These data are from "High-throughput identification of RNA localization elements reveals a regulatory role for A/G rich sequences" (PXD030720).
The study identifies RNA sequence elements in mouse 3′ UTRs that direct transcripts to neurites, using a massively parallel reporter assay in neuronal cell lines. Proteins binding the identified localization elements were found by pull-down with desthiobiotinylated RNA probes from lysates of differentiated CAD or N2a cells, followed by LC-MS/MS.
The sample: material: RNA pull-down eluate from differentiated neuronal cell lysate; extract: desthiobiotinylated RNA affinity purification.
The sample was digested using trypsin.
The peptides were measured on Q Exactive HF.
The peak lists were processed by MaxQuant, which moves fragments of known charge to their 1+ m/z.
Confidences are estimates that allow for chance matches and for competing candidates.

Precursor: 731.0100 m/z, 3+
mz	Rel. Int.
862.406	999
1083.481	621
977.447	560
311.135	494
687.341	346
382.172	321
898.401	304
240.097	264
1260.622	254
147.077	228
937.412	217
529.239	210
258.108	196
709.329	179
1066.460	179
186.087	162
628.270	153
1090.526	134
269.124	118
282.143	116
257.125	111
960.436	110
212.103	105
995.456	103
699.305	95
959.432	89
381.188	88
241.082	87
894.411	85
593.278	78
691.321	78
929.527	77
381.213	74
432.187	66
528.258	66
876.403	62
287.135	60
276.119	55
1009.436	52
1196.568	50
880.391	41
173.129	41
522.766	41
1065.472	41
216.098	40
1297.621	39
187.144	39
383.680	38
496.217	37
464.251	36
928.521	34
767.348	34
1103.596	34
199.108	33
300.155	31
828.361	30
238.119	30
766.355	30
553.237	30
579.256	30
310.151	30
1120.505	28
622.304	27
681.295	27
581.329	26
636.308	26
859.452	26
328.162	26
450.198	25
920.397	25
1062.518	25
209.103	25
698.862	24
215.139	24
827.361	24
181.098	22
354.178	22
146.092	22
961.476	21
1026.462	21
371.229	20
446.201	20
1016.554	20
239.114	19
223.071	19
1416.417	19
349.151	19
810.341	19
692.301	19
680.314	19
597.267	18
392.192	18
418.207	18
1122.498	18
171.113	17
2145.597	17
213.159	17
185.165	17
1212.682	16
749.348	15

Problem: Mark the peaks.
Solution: y1 at 147.077; y2 at 276.119; y5 at 628.270; y6 at 699.305; y7 at 827.361; y8 at 898.401; y9 at 1026.462; y10 at 1083.481; y11 at 1196.568; y12 at 1297.621; b2 at 257.125; b3 at 328.162; b6 at 709.329; b7 at 766.355; b8 at 894.411; b9 at 995.456; y2-H2O at 258.108; y6-H2O at 681.295; y7-NH3 at 810.341; y8-H2O at 880.391; y9-NH3 at 1009.436; y10-H2O at 1065.472; y10-NH3 at 1066.460; y18-NH3(2+) at 959.432; b2-H2O at 239.114; b2-NH3 at 240.097; b3-H2O at 310.151; b3-NH3 at 311.135; b4-H2O at 381.188; b4-NH3 at 382.172; b5-H2O at 528.258; b5-NH3 at 529.239; b6-H2O at 691.321; b6-NH3 at 692.301; b8-H2O at 876.403; b9-H2O at 977.447; b10-H2O at 1090.526; internal LG at 171.113; internal GQ at 186.087; internal TL-CO at 187.144; internal AH at 209.103; internal TL at 215.139; internal SQ at 216.098; internal GQT-H2O at 269.124; internal GQT at 287.135; internal YGQ at 349.151; internal QAAF at 418.207; internal YGQT at 450.198; internal FYGQ at 496.217

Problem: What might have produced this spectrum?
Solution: QQAAFYGQTLGQAQAHSQEQ, probability 99%

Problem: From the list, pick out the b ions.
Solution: b2, b3, b6, b7, b8 and b9.

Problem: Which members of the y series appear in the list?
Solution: y1, y2, y5, y6, y7, y8, y9, y10, y11 and y12.

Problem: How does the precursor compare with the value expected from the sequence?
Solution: The mass error is -0.4 ppm, as the calculated m/z is 731.0103.

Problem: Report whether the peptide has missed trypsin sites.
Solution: None were missed.